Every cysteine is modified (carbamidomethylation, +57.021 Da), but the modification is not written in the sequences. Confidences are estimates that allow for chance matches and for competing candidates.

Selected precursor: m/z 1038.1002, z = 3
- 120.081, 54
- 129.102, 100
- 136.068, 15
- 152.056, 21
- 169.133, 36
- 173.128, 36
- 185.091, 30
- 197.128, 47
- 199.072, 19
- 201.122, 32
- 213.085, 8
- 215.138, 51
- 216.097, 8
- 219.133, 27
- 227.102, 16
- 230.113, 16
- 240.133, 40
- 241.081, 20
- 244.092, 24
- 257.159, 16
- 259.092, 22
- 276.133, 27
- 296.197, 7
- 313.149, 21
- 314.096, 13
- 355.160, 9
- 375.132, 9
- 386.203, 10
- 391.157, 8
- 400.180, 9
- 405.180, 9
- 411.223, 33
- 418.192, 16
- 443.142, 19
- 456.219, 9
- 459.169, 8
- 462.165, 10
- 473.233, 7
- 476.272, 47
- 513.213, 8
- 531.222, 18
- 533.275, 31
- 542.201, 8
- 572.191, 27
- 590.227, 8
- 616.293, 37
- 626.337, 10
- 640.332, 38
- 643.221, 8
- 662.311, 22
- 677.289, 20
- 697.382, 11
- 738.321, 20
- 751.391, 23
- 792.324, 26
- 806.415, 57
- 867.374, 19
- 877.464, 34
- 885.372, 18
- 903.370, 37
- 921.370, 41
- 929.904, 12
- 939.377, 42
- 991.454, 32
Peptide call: TTQSMQDFPVVDS(ph)EEEAEEEFQKELS
ID confidence: fairly confident
Not ruled out: none found
Chemical formula: C128H195N30O56PS
Monoisotopic mass: 3111.2792 Da
Error: -0.1 ppm
Cleavages seen: 7 of 25
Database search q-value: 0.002
Source protein: Tuftelin-interacting protein 11 (TFIP11, Q9UBB9)
Termini: one end was not made by the enzyme
Assignments: 120.081 = Imm-F | 476.272 = y4 | 939.377 = b8 | 921.370 = b8-H2O | 411.223 = internal PVVD | 991.454 = y8-H2O | 201.122 = y2-H2O | 185.091 = b2-H2O | 219.133 = y2 | 792.324 = b7 | 751.391 = y6 | 313.149 = b3-H2O | 677.289 = b6 | 531.222 = b5-H2O | 418.192 = b4 | 386.203 = internal QKE | 462.165 = internal SMQD | 375.132 = internal MQD | 400.180 = b4-H2O | 459.169 = internal EEEA | 391.157 = internal QDF | 296.197 = internal PVV

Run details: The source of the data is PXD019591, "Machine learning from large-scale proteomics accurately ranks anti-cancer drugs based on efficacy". Organism(s): Homo sapiens. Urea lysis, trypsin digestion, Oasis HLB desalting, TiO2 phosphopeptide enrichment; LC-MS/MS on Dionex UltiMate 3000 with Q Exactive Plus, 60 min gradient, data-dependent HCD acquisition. The sample: material: cancer cell line. enzyme=trypsin. The data come from Q Exactive Plus.